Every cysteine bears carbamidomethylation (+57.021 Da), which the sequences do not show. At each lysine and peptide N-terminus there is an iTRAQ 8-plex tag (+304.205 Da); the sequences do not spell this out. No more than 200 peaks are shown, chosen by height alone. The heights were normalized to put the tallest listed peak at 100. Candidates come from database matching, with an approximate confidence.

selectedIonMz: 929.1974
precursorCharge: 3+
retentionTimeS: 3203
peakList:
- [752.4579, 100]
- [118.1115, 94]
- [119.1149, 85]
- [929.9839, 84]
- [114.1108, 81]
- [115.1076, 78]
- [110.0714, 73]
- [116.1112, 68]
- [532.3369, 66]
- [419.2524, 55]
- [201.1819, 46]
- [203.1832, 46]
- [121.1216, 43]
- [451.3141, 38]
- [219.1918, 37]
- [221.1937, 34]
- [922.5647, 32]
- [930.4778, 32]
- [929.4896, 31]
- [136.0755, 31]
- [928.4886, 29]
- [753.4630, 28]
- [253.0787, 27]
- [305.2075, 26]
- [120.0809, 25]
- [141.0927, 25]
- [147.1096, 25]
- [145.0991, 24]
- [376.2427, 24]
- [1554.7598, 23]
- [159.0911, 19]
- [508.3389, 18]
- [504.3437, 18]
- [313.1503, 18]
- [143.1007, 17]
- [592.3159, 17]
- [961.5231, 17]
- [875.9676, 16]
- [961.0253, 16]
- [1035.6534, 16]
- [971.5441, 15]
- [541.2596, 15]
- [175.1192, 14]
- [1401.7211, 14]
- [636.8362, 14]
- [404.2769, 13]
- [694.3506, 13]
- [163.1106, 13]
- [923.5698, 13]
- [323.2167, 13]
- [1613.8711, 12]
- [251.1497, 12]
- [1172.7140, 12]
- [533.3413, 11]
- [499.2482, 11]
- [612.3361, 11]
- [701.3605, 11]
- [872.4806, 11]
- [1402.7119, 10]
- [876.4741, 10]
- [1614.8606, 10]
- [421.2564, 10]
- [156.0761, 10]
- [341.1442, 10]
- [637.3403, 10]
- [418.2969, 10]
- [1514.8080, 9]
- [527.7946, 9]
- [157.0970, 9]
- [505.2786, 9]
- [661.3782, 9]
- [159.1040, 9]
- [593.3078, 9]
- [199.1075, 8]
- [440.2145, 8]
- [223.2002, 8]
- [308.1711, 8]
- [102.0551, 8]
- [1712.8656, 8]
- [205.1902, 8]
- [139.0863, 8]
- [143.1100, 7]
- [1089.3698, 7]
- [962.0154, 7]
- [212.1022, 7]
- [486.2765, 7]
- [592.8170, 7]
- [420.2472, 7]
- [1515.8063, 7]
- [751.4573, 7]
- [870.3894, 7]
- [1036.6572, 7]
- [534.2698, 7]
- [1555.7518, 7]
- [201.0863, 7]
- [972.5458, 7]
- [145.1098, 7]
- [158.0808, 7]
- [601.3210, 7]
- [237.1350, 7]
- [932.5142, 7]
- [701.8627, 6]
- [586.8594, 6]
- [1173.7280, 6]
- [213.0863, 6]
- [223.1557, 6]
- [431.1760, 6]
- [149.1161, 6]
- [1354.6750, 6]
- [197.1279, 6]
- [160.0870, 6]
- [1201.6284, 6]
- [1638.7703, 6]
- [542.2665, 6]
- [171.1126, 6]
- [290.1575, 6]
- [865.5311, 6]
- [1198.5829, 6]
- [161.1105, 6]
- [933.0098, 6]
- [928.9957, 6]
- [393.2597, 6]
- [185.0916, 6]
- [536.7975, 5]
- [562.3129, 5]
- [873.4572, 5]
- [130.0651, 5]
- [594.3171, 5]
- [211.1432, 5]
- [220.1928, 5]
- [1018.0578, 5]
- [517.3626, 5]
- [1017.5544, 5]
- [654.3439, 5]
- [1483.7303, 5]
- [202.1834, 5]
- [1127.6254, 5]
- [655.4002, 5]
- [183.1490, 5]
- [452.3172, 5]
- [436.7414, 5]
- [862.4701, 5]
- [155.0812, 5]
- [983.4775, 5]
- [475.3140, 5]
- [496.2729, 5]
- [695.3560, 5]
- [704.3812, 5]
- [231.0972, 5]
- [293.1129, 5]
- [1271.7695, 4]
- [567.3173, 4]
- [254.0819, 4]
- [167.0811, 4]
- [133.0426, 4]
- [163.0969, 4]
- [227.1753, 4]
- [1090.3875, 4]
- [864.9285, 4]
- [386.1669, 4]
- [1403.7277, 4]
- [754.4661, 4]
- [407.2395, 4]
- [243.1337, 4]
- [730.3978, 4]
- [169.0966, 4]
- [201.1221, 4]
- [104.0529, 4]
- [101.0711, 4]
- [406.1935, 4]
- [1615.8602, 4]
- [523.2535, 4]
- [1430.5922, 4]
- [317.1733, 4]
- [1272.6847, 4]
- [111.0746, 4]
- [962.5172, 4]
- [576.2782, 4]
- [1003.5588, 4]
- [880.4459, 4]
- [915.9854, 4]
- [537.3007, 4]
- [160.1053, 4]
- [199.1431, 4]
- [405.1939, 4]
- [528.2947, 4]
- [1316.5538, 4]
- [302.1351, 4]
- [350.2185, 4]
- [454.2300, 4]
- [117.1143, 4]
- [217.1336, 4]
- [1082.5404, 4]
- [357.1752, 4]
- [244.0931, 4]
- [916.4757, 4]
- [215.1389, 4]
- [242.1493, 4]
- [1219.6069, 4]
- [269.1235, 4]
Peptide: NIPNEVTEAEIVHLGIPFGK (high, 99%)
PTMs: only the fixed ones
Calculated mass: 2784.5635 Da
Mass error: +2.5 ppm
Intensity explained: 48%
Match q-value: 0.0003
Species: Penaeus vannamei
Observed mass: 2784.570 Da
Fragment matches:
- immonium E, 102.0551
- immonium H, 110.0714
- immonium H 13C, 111.0746
- reporter ion, 114.1108
- reporter ion, 115.1076
- reporter ion, 116.1112
- reporter ion, 117.1143
- reporter ion, 118.1115
- reporter ion, 119.1149
- reporter ion, 121.1216
- internal TEA, 302.1351
- internal HLG, 308.1711
- internal PNE, 341.1442
- internal IVH, 350.2185
- internal VHLG, 407.2395
- b1, 419.2524
- internal HLGI, 421.2564
- internal TEAE, 431.1760
- internal PNEV, 440.2145
- y1, 451.3141
- y1 13C, 452.3172
- internal IPNE, 454.2300
- a2, 504.3437
- y2, 508.3389
- b2, 532.3369
- b2 13C, 533.3413
- internal PNEVT, 541.2596
- internal PNEVT 13C, 542.2665
- y8++, 586.8594
- y3, 655.4002
- y4, 752.4579
- y4 13C, 753.4630
- y4 13C2, 754.4661
- y5, 865.5311
- b5, 872.4806
- b13++, 875.9676
- b13++ 13C, 876.4741
- y6, 922.5647
- y6 13C, 923.5698
- b14++, 932.5142
- b14++ 13C, 933.0098
- b15++, 961.0253
- b15++ 13C, 961.5231
- b6, 971.5441
- b6 13C, 972.5458
- b16++, 1017.5544
- b16++ 13C, 1018.0578
- y7, 1035.6534
- y7 13C, 1036.6572
- y18++, 1127.6254
- y8, 1172.7140
- b8, 1201.6284
- y9, 1271.7695
- b9, 1272.6847
- b10, 1401.7211
- b11, 1514.8080
- b11 13C, 1515.8063
- b12, 1613.8711
- b12 13C, 1614.8606
- b12 13C2, 1615.8602

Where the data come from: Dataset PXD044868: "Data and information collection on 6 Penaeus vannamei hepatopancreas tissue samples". The specimen is from Penaeus vannamei. Recorded for this sample: material: hepatopancreas; treatment: white spot syndrome virus infection; time: 12 h post infection. The enzyme used for digestion was trypsin. Instrument = Q Exactive HF.